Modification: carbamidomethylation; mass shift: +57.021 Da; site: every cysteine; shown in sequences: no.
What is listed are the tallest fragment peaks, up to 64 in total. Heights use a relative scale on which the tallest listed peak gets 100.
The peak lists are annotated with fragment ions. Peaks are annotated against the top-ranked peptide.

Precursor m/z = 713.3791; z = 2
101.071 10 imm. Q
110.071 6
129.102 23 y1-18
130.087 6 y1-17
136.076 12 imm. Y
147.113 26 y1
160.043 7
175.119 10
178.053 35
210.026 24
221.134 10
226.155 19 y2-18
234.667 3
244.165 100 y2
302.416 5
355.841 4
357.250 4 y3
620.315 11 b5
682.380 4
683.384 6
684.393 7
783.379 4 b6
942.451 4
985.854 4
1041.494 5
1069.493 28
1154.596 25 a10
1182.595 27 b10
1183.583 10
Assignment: RATYQYGTQLPK
Reliability: fairly confident
Other contenders: -
Formula: C64H100N18O19
Calculated mass: 1424.7412 Da
Mass error: +1.7 ppm
Intensity explained: 61%
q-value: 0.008

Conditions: Enzyme used for proteolysis: trypsin. Acquisition was done on Orbitrap Fusion. The peak lists were processed by MaxQuant, which moves fragments of known charge to their 1+ m/z.